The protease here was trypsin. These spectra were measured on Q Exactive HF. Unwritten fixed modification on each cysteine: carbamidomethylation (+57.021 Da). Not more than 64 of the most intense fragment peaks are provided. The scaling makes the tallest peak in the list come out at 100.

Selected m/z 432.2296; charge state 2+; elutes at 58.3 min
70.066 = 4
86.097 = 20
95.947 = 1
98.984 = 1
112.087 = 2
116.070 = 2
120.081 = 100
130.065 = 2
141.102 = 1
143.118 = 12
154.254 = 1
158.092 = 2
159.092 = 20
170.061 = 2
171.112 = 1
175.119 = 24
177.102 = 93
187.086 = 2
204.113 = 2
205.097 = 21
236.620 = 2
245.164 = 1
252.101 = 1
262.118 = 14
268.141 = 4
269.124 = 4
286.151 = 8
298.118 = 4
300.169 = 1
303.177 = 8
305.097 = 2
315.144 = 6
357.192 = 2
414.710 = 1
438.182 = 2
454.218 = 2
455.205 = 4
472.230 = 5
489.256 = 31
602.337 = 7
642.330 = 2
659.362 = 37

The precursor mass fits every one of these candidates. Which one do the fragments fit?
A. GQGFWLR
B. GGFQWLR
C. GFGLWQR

Option C: GFGLWQR. The counts of b and y ions that match are 1 for A, 3 for B and 7 for C.

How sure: confident, 99%
Labelled peaks:
ion	m/z
immonium L/I	86.097
immonium R-17	112.087
immonium F	120.081
internal GL-28	143.118
y1-17	158.092
immonium W	159.092
internal GL	171.112
y1	175.119
a2	177.102
b2-18	187.086
b2	205.097
b3	262.118
y2-17	286.151
internal LW	300.169
y2	303.177
internal WQ	315.144
b4-18	357.192
y3-17	472.230
y3	489.256
y4	602.337
y5-17	642.330
y5	659.362